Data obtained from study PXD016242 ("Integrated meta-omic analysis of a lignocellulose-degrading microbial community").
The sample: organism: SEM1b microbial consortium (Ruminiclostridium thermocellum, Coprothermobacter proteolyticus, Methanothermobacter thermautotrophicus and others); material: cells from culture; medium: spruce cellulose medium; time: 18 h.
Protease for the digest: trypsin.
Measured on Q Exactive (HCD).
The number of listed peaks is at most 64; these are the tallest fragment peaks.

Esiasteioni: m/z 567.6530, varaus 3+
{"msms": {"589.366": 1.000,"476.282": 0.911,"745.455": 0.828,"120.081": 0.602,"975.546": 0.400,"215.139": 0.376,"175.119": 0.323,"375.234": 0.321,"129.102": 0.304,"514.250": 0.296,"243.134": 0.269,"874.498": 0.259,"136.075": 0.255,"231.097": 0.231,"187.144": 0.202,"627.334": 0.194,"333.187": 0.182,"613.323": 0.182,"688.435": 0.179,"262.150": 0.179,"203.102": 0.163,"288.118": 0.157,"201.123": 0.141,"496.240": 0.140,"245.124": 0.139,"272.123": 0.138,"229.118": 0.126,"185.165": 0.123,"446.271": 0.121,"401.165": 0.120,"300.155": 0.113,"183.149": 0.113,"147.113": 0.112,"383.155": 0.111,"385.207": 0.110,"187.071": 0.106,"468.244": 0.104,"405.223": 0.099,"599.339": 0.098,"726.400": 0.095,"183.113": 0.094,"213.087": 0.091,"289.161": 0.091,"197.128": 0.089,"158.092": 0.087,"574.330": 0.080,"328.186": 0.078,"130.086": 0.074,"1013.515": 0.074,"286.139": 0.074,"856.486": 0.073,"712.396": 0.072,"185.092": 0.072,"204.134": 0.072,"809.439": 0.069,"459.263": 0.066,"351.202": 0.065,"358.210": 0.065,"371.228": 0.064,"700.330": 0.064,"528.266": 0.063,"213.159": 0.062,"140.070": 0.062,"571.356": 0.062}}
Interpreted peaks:
y1 +R: 175.119
y2 +S: 262.150
y3 +I: 375.234
y4 +T: 476.282
y5 +L: 589.366
y6 +V: 688.435
y7 +G: 745.455
y8 +E: 874.498
y9 +T: 975.546
b2 +IE: 243.134
b3 +G: 300.155
b5 +VD: 514.250
b6 +L: 627.334
b7 +V: 726.400
b10 +TEG: 1013.515
y1-NH3: 158.092
y2-NH3: 245.124
y3-NH3: 358.210
y5-H2O: 571.356
y8-H2O: 856.486
b5-H2O: 496.240
b8-H2O: 809.439
a2: 215.139
a6: 599.339
internal VT-H2O: 183.113
internal LV-CO: 185.165
internal EG: 187.071
internal VT: 201.123
internal TE-CO: 203.102
internal TE-H2O: 213.087
internal LV: 213.159
internal DL: 229.118
internal TE: 231.097
internal GVD: 272.123
internal EGV: 286.139
internal TEG: 288.118
internal VDL: 328.186
internal GVLT: 371.228
internal GVDL: 385.207
internal EGVD: 401.165
Proposed sequence: IEGVDLVTEGVLTISR 99%
Modifications: none | Calculated monoisotopic mass: 1699.9356 Da | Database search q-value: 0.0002 | Species: Acetivibrio thermocellus | Order not fixed by the main ion series: I1-E2, V4-D5